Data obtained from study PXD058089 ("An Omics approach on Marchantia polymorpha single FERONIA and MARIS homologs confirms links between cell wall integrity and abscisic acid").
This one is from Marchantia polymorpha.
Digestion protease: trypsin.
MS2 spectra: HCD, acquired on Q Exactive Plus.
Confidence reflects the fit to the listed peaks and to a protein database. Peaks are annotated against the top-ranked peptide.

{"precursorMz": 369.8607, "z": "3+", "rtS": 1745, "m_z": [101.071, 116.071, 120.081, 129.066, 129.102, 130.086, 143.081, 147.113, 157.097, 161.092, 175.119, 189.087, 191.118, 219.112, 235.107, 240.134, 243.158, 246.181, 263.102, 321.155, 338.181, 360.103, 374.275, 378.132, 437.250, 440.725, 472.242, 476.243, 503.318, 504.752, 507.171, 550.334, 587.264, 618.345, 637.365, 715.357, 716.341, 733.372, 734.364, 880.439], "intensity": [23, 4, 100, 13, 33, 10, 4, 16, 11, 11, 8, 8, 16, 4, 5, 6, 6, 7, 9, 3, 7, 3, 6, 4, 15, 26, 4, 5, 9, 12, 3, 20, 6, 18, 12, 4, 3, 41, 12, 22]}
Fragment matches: y1 = 147.113, y2 = 246.181, y3 = 374.275, y4 = 503.318, y5 = 618.345, y6 = 733.372, y7 = 880.439, y7++ = 440.725, y8++ = 476.243, y9++ = 504.752, b2 = 157.097, y1-NH3 = 130.086, y4-H2O++ = 243.158, y6-H2O = 715.357, y6-NH3 = 716.341, a2 = 129.102, GA-CO internal = 101.071, GA internal = 129.066, AF-CO internal = 191.118, AF internal = 219.112, FD-CO internal = 235.107, FD internal = 263.102, DDE internal = 360.103, FDD internal = 378.132, DEKV internal = 472.242, FDDE internal = 507.171, imm F = 120.081
Ranking:
1. VGAFDDEKVK - 0.99
Modified residues: none | Monoisotopic mass: 1106.5608 Da | Mass error: -0.5 ppm | Cleavages seen: 9 of 9 | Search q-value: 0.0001 | Order not shown by the fragments: none